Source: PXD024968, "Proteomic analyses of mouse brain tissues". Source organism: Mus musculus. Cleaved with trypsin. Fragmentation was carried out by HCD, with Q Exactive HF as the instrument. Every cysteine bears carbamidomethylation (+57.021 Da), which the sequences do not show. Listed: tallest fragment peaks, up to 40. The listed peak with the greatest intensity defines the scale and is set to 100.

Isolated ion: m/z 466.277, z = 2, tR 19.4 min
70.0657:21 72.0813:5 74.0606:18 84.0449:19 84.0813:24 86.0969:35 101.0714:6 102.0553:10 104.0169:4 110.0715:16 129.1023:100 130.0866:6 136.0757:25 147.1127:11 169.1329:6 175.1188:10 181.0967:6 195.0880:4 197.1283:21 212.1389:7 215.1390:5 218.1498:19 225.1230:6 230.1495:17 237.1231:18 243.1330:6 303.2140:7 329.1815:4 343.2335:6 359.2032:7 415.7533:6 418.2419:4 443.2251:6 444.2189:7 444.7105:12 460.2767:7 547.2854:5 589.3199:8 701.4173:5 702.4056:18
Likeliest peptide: TKIAELEK
Certainty: moderate, 70%
Alternatives: KTLEALEK (very weak, 5%); none of these (very weak, 25%)
The evidence is split between these peptides.
Neutral mass: 930.539 Da
Assignments (best match): 147.11: y1 +K; 589.32: y5; 702.41: y6 +I; 415.75: y7(2+) +K; 230.15: b2 +TK; 343.23: b3 +I; 129.10: y1-H2O; 130.09: y1-NH3; 212.14: b2-H2O; 74.06: a1; 84.04: imm E-H2O; 84.08: imm K-NH3; 86.10: imm L/I; 102.06: imm E